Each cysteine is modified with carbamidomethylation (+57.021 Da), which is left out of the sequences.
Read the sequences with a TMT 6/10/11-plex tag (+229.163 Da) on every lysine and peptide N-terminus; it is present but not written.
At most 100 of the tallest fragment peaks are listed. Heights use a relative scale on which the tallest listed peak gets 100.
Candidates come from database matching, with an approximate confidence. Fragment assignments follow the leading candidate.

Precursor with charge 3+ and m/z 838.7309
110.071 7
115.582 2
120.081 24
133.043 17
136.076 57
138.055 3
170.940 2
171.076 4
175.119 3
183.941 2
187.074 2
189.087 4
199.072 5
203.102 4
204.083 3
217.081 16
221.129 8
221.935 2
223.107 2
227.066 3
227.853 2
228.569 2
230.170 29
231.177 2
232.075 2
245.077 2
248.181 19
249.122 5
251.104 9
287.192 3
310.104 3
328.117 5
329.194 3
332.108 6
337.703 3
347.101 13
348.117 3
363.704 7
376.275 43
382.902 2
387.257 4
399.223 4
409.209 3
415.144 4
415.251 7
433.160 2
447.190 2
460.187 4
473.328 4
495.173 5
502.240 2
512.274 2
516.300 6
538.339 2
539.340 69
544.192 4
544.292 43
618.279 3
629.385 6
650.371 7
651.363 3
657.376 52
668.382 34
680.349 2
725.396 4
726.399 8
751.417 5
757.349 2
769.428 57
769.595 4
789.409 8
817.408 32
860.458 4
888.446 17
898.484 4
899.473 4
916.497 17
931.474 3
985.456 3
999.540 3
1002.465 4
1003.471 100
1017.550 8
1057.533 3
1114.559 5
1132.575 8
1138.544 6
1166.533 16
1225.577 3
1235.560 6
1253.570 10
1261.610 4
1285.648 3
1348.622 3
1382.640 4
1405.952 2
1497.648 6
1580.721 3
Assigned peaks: y1 at 376.275 | y2 at 539.340 | y3 at 668.382 | y4 at 769.428 | y5 at 916.497 | y6 at 1017.550 | y7 at 1132.575 | y8 at 1261.610 | b1 at 287.192 | b2 at 415.251 | b3 at 544.292 | b4 at 657.376 | b5 at 817.408 | b6 at 888.446 | b7 at 1003.471 | b8 at 1166.533 | b9 at 1253.570 | b11 at 1497.648 | y3-H2O at 650.371 | y4-H2O at 751.417 | y5-H2O at 898.484 | y5-NH3 at 899.473 | y6-H2O at 999.540 | y7-H2O at 1114.559 | b7-H2O at 985.456 | b9-H2O at 1235.560 | a2 at 387.257 | a3 at 516.300 | a4 at 629.385 | a5 at 789.409 | a8 at 1138.544 | a9 at 1225.577 | internal-SE-CO at 189.087 | internal-SE-H2O at 199.072 | internal-SE at 217.081 | internal-TF-CO at 221.129 | internal-YS-CO at 223.107 | internal-EN(+0.98)-H2O at 227.066 | internal-CA at 232.075 | internal-EN(+0.98) at 245.077 | internal-TF at 249.122 | internal-YS at 251.104 | internal-SEN(+0.98) at 332.108 | internal-CAD at 347.101 | internal-LCAD at 460.187 | internal-DYSE at 495.173 | imm F at 120.081 | imm C(cam) at 133.043 | imm Y at 136.076 | cleaved tag at 230.170
Suggested sequence: GQELCADYSEN(+0.98)TFTEYK - very strong, 99%
Modifications: deamidation on N11 | Formula: C104[13C]8H166N22[15N]2O39S | Theoretical neutral mass: 2513.1674 Da | Precursor mass error: +1.4 ppm | Share of listed intensity explained: 83% | Stretches of unproven order: none

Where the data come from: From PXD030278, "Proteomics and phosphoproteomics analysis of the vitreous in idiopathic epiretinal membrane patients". Taxon: Homo sapiens. The sample: material: vitreous humor. Proteolytic enzyme: trypsin. Precursors were fragmented using HCD; instrument: Orbitrap Exploris 480.